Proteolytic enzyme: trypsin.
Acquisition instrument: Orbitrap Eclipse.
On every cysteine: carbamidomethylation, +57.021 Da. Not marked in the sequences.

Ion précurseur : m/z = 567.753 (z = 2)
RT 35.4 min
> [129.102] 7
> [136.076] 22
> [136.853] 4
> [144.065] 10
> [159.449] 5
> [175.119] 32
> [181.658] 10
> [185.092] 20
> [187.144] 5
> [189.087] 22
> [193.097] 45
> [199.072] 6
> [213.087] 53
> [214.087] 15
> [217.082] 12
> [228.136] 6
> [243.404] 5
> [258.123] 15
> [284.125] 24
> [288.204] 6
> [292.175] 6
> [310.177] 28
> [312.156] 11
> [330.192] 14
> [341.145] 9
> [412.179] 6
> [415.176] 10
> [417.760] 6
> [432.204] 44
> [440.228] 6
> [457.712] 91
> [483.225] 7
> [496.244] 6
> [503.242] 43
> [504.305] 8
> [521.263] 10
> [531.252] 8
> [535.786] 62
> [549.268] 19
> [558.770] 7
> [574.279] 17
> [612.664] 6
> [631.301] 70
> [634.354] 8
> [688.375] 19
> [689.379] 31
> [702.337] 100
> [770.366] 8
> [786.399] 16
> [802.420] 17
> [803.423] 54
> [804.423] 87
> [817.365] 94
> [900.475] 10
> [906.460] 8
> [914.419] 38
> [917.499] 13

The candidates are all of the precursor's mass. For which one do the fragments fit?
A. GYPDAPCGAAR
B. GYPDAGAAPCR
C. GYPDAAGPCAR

B

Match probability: 0.99
Identified fragments:
  702.337 y7
  817.365 y8
  457.712 y9^2
  631.301 y6
  213.087 int. PD
  193.097 a2
  432.204 y3
  503.242 y4
  914.419 y9
  175.119 y1
  284.125 int. PDA
  136.076 immonium Y
  185.092 int. PD-CO
  574.279 y5
  415.176 y3-NH3
  341.145 int. PDAG
  483.225 int. PDAGAA